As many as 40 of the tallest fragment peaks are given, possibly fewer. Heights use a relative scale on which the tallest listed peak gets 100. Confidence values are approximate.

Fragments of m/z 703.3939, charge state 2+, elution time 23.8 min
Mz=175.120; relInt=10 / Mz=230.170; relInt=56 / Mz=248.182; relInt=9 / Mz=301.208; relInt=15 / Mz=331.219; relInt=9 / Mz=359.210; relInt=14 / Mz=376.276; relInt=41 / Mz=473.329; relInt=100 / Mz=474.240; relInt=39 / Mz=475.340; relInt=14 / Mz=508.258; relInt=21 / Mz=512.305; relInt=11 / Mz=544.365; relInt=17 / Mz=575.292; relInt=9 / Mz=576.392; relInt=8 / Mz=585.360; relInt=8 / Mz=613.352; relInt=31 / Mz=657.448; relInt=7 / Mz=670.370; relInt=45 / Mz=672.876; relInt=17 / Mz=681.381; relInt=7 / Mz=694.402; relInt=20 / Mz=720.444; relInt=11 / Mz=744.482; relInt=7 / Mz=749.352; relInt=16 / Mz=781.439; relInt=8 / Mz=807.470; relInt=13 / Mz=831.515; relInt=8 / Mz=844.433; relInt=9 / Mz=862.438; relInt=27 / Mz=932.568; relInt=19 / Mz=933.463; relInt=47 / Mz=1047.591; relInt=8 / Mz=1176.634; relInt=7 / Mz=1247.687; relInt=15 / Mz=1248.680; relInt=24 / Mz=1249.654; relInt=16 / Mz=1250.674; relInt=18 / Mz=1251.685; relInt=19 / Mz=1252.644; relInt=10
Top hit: [TMT6plex]-EDTSSLAPK[TMT6plex]
Confidence: 0.90
Modified residues: a TMT 6/10/11-plex tag on the N-terminus and a TMT 6/10/11-plex tag on K9
Theoretical neutral mass: 1404.7866 Da
Precursor error: -9.5 ppm
Matched intensity: 51%
Bonds covered: 8 of 8
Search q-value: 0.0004
Source protein: Major facilitator superfamily domain-containing protein 4A (Mfsd4a, Q6PDC8)
Protein positions: 269-277
Observed mass: 1404.773 Da
Residues the ladder does not order: none
Peak annotations:
Mz=175.120; relInt=10; id=unknown / Mz=230.170; relInt=56; id=intact tag / Mz=248.182; relInt=9; id=unknown / Mz=301.208; relInt=15; id=unknown / Mz=331.219; relInt=9; id=a1+ / Mz=359.210; relInt=14; id=b1+ / Mz=376.276; relInt=41; id=y1+ / Mz=473.329; relInt=100; id=y2+ / Mz=474.240; relInt=39; id=b2+ / Mz=475.340; relInt=14; id=unknown / Mz=508.258; relInt=21; id=unknown / Mz=512.305; relInt=11; id=unknown / Mz=544.365; relInt=17; id=y3+ / Mz=575.292; relInt=9; id=b3+ / Mz=576.392; relInt=8; id=unknown / Mz=585.360; relInt=8; id=unknown / Mz=613.352; relInt=31; id=unknown / Mz=657.448; relInt=7; id=y4+ / Mz=670.370; relInt=45; id=unknown / Mz=672.876; relInt=17; id=unknown / Mz=681.381; relInt=7; id=unknown / Mz=694.402; relInt=20; id=prec-H2O++ / Mz=720.444; relInt=11; id=unknown / Mz=744.482; relInt=7; id=y5+ / Mz=749.352; relInt=16; id=b5+ / Mz=781.439; relInt=8; id=unknown / Mz=807.470; relInt=13; id=unknown / Mz=831.515; relInt=8; id=y6+ / Mz=844.433; relInt=9; id=b6-H2O+ / Mz=862.438; relInt=27; id=b6+ / Mz=932.568; relInt=19; id=y7+ / Mz=933.463; relInt=47; id=unknown / Mz=1047.591; relInt=8; id=y8+ / Mz=1176.634; relInt=7; id=unknown / Mz=1247.687; relInt=15; id=unknown / Mz=1248.680; relInt=24; id=unknown / Mz=1249.654; relInt=16; id=unknown / Mz=1250.674; relInt=18; id=unknown / Mz=1251.685; relInt=19; id=unknown / Mz=1252.644; relInt=10; id=unknown

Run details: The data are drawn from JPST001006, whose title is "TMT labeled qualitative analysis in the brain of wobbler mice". Sample: Mus musculus. The sample: material: brain; tmt mix: wobbler and wild type; fraction: 5. Digestion protease: trypsin. Spectra were acquired on Q Exactive.